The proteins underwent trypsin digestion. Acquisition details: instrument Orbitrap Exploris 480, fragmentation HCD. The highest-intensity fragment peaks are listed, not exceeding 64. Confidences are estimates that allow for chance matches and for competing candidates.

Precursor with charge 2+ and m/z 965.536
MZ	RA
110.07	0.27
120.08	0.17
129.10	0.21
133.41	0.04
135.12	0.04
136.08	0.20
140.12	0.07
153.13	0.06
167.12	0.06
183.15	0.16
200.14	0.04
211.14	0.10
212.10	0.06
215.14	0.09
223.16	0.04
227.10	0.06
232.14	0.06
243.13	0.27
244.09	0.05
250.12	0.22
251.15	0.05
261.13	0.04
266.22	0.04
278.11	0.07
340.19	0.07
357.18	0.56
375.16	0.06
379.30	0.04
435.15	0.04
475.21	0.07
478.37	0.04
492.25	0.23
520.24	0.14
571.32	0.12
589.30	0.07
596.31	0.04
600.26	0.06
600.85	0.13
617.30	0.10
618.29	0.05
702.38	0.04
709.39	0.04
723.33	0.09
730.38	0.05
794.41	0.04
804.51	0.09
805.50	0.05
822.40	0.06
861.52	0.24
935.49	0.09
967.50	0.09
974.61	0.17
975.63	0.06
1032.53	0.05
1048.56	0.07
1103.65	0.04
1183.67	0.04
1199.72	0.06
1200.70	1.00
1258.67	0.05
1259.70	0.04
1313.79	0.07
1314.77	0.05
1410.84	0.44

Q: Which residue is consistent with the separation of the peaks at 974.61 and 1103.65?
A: The residue mass of glutamate (E) is 129.04, which matches the gap of 129.04.

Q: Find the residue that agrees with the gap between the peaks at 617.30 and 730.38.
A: For a gap of 113.08, the match is leucine or isoleucine (L/I), with residue mass 113.08.

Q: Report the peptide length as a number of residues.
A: Residue count: 17.

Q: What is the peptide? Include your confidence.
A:
  LENYPIPELGPNDVLLK(+6), probability 0.99

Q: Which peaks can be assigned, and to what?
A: {"135.12": "y1-H2O", "136.08": "Imm-Y", "153.13": "y1", "183.15": "int. PI-CO", "211.14": "int. PI", "212.10": "int. PN", "215.14": "a2", "227.10": "int. PE", "243.13": "b2", "244.09": "int. EN", "250.12": "int. NY-CO", "261.13": "int. YP", "266.22": "y2", "278.11": "int. NY", "340.19": "int. IPE", "357.18": "b3", "375.16": "int. NYP", "379.30": "y3", "478.37": "y4", "492.25": "a4", "520.24": "b4", "589.30": "a5", "600.26": "b5-NH3", "600.85": "y11++", "617.30": "b5", "702.38": "a6", "730.38": "b6", "861.52": "y8", "974.61": "y9", "1103.65": "y10", "1183.67": "y11-NH3", "1200.70": "y11", "1313.79": "y12", "1410.84": "y13"}

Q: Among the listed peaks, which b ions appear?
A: b2, b3, b4, b5 and b6.